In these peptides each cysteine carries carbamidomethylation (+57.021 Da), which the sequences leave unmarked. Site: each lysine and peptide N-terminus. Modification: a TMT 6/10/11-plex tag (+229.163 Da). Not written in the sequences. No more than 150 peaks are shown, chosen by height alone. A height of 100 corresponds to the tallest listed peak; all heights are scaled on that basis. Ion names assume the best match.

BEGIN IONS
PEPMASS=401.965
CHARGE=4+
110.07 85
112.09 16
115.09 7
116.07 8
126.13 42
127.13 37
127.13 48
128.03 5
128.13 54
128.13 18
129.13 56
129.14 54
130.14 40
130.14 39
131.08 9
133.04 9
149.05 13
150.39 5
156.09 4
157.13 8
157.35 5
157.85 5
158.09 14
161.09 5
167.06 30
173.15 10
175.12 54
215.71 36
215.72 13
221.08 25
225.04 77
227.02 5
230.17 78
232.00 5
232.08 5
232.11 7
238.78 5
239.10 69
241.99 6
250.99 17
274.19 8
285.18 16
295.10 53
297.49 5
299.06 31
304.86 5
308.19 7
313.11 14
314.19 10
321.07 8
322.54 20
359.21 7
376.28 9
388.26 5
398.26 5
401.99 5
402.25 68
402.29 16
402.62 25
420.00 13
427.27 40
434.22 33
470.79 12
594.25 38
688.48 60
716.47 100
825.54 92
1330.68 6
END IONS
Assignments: 175.12: y1, 274.19: y2, 434.22: y3, 594.25: y4, 359.21: b1, 716.47: b2, 427.27: b3^2+, 285.18: b3^3+, 470.79: b4^2+, 314.19: b4^3+, 158.09: y1-NH3, 688.48: a2, 825.54: a3, 232.08: AC internal, 321.07: CC internal, 110.07: immonium H, 112.09: immonium R-NH3, 133.04: immonium C(cam), 230.17: intact tag, 126.13: tag reporter, 127.13: tag reporter, 127.13: tag reporter, 128.13: tag reporter, 128.13: tag reporter, 129.13: tag reporter, 129.14: tag reporter, 130.14: tag reporter, 130.14: tag reporter
Ranking:
1. EKHSACCVR | 0.99
PTMs: only the fixed ones; Elemental formula: C60[13C]8H115N19[15N]2O19S2; Calculated monoisotopic mass: 1603.8329 Da; Matched intensity: 62%; Bond coverage: 8 of 8; From protein: Inactive rhomboid protein 1 (RHBDF1, Q96CC6); Residues: 496-504; Organism: Homo sapiens; Neutral mass: 1603.831 Da

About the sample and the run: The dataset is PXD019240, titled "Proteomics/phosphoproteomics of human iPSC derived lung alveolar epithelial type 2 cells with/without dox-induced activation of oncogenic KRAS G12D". Sample: Homo sapiens. Sample conditions: strain: iPSC line with NKX2-1 GFP and SFTPC tdTomato reporters; material: iPSC-derived alveolar epithelial type 2 cells; genotype: doxycycline-inducible KRAS G12D in AAVS1; extract: whole proteome; tmt mix: doxycycline vs vehicle. Proteins were proteolysed with trypsin. The spectra were recorded on Q Exactive HF-X. Peaks come from MaxQuant's processed lists, in which most multiply charged fragments are given as 1+.